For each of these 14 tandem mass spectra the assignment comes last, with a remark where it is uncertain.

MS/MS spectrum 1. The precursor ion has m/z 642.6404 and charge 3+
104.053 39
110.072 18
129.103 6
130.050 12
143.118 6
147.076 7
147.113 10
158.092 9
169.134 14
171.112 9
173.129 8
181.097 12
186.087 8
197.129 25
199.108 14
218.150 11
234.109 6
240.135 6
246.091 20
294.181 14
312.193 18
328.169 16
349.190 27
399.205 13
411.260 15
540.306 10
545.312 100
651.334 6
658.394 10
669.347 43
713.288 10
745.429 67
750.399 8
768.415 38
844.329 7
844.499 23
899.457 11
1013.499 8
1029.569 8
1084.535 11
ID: Q(-nh3)TTFHDMIEVALHSVSQ, 0.35; else something else, 0.65
Peak assignments: imm. M (104.053); imm. H (110.072); y1-17 (130.050); y1 (147.076); y2 (234.109); b6 (713.288); b7 (844.329)

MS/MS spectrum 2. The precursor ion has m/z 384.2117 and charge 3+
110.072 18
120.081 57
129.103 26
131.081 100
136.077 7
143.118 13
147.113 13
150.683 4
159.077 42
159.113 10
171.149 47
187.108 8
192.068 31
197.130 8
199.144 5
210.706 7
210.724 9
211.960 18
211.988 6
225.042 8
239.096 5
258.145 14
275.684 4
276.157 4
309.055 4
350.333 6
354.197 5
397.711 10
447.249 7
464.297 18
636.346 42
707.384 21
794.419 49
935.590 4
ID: SAVVSAGDFKR(me), 0.45; else SAVVSAGDFK(me)R, 0.35; else SAVVSAGD(me)FKR, 0.10
Positional isomers that this scan does not fully resolve.
Peak assignments (top candidate): imm. F (120.081); a2 (131.081); b2 (159.077); internal-VS-28 (159.113); internal-VV-28 (171.149); internal-VS (187.108); internal-VV (199.144); b3 (258.145); y6^2 (354.197); y7^2 (397.711); y8^2 (447.249); y3 (464.297); y5 (636.346); y6 (707.384); y7 (794.419)

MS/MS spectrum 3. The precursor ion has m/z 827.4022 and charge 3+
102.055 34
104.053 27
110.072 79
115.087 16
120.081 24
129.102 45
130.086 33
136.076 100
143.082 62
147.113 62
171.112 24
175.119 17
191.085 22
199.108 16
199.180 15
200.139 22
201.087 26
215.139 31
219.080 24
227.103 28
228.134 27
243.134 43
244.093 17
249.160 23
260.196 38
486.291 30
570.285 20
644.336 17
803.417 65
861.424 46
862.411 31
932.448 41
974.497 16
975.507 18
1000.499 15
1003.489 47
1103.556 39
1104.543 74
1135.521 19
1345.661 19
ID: RYLAENNIEIEMAEGDEELLK as its M+1 isotope, 0.55; else something else, 0.45
Peak assignments: imm. E (102.055); imm. M (104.053); y1-18 (129.102); y1-17 (130.086); imm. Y (136.076); y1 (147.113); internal-NI-28 (200.139); internal-AE (201.087); internal-IE-28 (215.139); internal-NI (228.134); internal-IE (243.134); internal-EN (244.093); y2 (260.196); b4-18 (486.291); y7 (803.417); b7 (861.424); y8 (932.448); b8 (974.497); b8 M+1 (975.507); y9 (1003.489); b9 (1103.556); b11 (1345.661)

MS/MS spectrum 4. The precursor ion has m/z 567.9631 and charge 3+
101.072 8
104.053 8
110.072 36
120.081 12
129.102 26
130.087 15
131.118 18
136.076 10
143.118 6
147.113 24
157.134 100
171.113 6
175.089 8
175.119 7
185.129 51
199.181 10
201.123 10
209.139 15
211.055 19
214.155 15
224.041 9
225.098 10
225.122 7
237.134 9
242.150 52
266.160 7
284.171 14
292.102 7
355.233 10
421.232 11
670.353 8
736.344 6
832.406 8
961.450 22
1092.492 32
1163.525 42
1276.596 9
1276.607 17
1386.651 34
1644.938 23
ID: ALLQLAMEH(ox)EIH(ox)HK, 0.65; else ALLQLAM(ox)EH(ox)EIHHK, 0.05; else something else, 0.30
Positional isomers that this scan does not fully resolve.
Peak assignments (top candidate): imm. Q (101.072); imm. M (104.053); imm. H (110.072); y1-18 (129.102); y1-17 (130.087); y1 (147.113); a2 (157.134); b2 (185.129); internal-LQ-28 (214.155); internal-LQ (242.150); y2-18 (266.160); y2 (284.171); internal-LLQ (355.233); y6 (832.406); y7 (961.450); y8 (1092.492); y9 (1163.525); y10 (1276.607); y11-18 (1386.651)

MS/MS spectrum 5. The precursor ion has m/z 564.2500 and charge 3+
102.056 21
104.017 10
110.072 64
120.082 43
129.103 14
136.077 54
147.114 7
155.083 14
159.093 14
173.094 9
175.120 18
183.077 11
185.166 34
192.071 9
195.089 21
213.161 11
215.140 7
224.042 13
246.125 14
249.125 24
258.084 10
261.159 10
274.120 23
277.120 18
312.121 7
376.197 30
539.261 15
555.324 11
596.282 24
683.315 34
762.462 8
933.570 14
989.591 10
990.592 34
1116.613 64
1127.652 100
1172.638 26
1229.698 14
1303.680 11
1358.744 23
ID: VISWYDN(deam)ESGYSNR, 0.80; else something else, 0.20
Peak assignments: imm. E (102.056); imm. Y (136.077); imm. W (159.093); y1 (175.120); a2 (185.166); b2 (213.161); y3 (376.197); y4 (539.261); y5 (596.282); y6 (683.315)

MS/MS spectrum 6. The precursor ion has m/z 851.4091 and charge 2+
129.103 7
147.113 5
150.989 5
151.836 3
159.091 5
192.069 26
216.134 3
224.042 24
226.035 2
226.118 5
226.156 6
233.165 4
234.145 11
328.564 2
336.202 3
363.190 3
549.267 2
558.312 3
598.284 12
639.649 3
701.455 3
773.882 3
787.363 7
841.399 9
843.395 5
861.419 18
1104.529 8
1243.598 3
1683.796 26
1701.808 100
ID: KPQEN(deam)GSVPTNWESK, 0.98
Modified residues: deamidation on N5
Peak assignments: y1-18 (129.103); y1 (147.113); imm. W (159.091); y2-18 (216.134); b2 (226.156); y2 (234.145); b3-18 (336.202); y3 (363.190); y4 (549.267); b5 (598.284); y14^2 (787.363); b8 (841.399); y7-18 (843.395); y7 (861.419); y10 (1104.529); precursor (1701.808)

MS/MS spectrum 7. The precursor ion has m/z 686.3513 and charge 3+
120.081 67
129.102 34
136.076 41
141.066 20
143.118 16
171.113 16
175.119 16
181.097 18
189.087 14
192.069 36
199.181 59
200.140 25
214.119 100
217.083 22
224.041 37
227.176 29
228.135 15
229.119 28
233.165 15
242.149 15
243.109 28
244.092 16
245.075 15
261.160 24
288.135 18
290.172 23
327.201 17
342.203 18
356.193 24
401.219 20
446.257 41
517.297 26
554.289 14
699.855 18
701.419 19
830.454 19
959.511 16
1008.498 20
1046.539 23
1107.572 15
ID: QNLPTIDQTSEEALAGVE(me)K, 0.90
Modified residues: methylation on E18
Peak assignments: y1-18 (129.102); internal-AGV (228.135); internal-LAG (242.149); b2 (243.109); y2 (290.172); y7-18^2 (342.203); b3 (356.193); y4 (446.257); y5 (517.297); b5 (554.289); y7 (701.419); y8 (830.454); y9 (959.511); y10 (1046.539)

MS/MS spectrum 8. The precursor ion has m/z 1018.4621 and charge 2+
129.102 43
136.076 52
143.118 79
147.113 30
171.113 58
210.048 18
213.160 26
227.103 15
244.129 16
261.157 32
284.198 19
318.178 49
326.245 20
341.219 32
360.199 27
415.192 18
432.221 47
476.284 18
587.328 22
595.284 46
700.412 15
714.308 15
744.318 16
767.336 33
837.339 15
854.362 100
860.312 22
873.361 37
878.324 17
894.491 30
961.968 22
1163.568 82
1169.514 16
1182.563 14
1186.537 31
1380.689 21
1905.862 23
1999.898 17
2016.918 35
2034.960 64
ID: GILGYSEEPLVSGDYNGNK with an aluminium ion in place of three protons (+23.958 Da) (unlocalised), 0.90
Peak assignments: y1-18 (129.102); imm. Y (136.076); a2 (143.118); y1 (147.113); b2 (171.113); internal-LV (213.160); internal-EP (227.103); y2-17 (244.129); y2 (261.157); b3 (284.198); y3 (318.178); b4 (341.219); y4-17 (415.192); y4 (432.221); y5 (595.284); y13-18^2 (714.308); b7 (744.318); y7 (767.336); y8-17 (837.339); y8 (854.362); b8 (873.361); y11 (1163.568); b11 (1182.563)

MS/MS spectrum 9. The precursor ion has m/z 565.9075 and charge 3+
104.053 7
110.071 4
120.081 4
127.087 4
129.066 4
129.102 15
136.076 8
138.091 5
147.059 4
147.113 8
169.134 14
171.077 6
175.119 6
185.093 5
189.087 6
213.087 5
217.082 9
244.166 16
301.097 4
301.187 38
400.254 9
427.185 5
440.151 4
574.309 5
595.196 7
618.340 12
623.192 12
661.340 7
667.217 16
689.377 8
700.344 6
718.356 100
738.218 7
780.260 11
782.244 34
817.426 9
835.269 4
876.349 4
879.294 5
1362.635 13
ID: TDDPDVDPVGSC(pam)VGPK, carrying an aluminium ion in place of three protons (+23.958 Da) at an undetermined site, 0.40; else something else, 0.60
Peak assignments: y1-18 (129.102); y1 (147.113); internal-DP-28 (185.093); a2 (189.087); internal-DP (213.087); b2 (217.082); y2 (244.166); y3 (301.187); y4 (400.254); y5 (574.309); y6 (661.340); b6 (667.217); y7-18 (700.344); y7 (718.356); b7 (782.244); y8 (817.426); b8 (879.294)

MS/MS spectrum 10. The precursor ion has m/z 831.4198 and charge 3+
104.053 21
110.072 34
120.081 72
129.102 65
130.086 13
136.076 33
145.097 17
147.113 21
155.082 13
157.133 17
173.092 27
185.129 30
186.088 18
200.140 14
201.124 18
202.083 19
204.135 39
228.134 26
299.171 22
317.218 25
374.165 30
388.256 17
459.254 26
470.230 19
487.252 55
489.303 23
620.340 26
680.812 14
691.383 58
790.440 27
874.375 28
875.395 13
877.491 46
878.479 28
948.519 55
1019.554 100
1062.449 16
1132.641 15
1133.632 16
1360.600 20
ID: ATSNIC[+71.0371]SN[+0.9840]QALNALAASVAMTALGK, 0.60; else ATSNIC[+71.0371]SNQ[+0.9840]ALNALAASVAMTALGK, 0.25; else something else, 0.15
Positional isomers that this scan does not fully resolve.
Peak assignments (top candidate): imm. M (104.053); y1-18 (129.102); y1-17 (130.086); a2 (145.097); y1 (147.113); b2-18 (155.082); internal-AL-28 (157.133); b2 (173.092); internal-AL (185.129); internal-NA (186.088); internal-NI-28 (200.140); internal-SN (202.083); y2 (204.135); internal-NI (228.134); internal-ALN (299.171); y3 (317.218); b4 (374.165); y4 (388.256); a5 (459.254); b5-17 (470.230); b5 (487.252); y5 (489.303); y6 (620.340); y7 (691.383); y8 (790.440); y9 (877.491); y10 (948.519); y11 (1019.554); b10 (1062.449); y12 (1132.641); b13 (1360.600)

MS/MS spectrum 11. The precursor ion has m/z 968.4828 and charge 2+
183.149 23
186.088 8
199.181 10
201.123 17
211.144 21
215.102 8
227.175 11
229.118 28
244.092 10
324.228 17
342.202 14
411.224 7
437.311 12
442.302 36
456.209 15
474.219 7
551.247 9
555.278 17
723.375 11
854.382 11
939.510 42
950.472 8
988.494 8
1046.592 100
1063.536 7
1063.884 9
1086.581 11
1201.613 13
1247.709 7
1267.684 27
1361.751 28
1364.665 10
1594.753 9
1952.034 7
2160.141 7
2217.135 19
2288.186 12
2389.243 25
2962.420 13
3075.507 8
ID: unknown

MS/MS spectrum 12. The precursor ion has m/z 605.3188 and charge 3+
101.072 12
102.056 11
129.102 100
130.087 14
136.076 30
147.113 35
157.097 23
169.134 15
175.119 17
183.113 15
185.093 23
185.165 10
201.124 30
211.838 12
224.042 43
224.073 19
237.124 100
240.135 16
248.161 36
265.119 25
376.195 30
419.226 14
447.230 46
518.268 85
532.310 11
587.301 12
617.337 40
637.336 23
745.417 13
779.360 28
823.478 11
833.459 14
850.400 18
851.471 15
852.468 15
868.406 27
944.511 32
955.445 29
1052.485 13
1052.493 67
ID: EVNGRVPVIAGTGSNN(deam)TK, 0.75; else EVNGRVPVIAGTGSN(deam)NTK, 0.15
Positional isomers that this scan does not fully resolve.
Peak assignments (top candidate): a1 (102.056); y1-18 (129.102); y1-17 (130.087); y1 (147.113); a2 (201.124); y2 (248.161); b13-17^2 (617.337); b6-18 (637.336); y8 (779.360); a8 (823.478); b8-18 (833.459); y9 (850.400); b8 (851.471); b8 M+1 (852.468)

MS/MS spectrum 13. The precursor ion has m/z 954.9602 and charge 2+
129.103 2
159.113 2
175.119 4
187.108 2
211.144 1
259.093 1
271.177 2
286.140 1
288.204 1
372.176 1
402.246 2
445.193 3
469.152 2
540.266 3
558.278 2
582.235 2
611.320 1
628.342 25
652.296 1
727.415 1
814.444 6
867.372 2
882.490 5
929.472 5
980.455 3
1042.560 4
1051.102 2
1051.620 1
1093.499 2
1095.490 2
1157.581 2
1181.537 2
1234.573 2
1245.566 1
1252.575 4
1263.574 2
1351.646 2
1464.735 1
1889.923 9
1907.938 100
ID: SVEELVADLDSVPENIR with an aluminium ion in place of three protons (+23.958 Da); the site is not settled, 0.90
Peak assignments: a2 (159.113); y1 (175.119); b2 (187.108); y2-17 (271.177); y2 (288.204); internal-EEL (372.176); y3 (402.246); b4 (445.193); b5-18 (540.266); b5 (558.278); y5-17 (611.320); y5 (628.342); y6 (727.415); y7 (814.444); b8 (867.372); y8 (929.472); b9 (980.455); y9 (1042.560); b10 (1095.490); y10 (1181.537); y11-18 (1234.573); y11 (1252.575); b12-18 (1263.574); y12 (1351.646); y13 (1464.735)

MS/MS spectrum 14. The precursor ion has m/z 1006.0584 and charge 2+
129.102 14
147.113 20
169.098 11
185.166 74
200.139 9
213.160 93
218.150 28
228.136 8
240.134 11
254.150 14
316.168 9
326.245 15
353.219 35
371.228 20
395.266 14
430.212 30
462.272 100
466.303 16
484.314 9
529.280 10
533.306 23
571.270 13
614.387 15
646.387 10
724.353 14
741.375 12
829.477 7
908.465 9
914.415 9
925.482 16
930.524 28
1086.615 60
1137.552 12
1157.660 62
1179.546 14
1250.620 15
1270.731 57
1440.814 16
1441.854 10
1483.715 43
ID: E(me)ANELGILAGVTTNPSLVAK, 0.20; else EANE(me)LGILAGVTTNPSLVAK, 0.20; else something else, 0.60
Positional isomers that this scan does not fully resolve.
Peak assignments (top candidate): y1-18 (129.102); y1 (147.113); y2-18 (200.139); y2 (218.150); internal-AGV (228.136); internal-SLVA (371.228); b5 (571.270); y6 (614.387); b7-17 (724.353); b7 (741.375); y8 (829.477); b9-17 (908.465); b9 (925.482); y9 (930.524); y11 (1086.615); y12 (1157.660); y13 (1270.731)

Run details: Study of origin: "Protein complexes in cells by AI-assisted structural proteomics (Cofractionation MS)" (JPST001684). The sample was prepared from Bacillus subtilis subsp. subtilis str. 168. Digestion enzyme: trypsin. The peptides were measured on Q Exactive.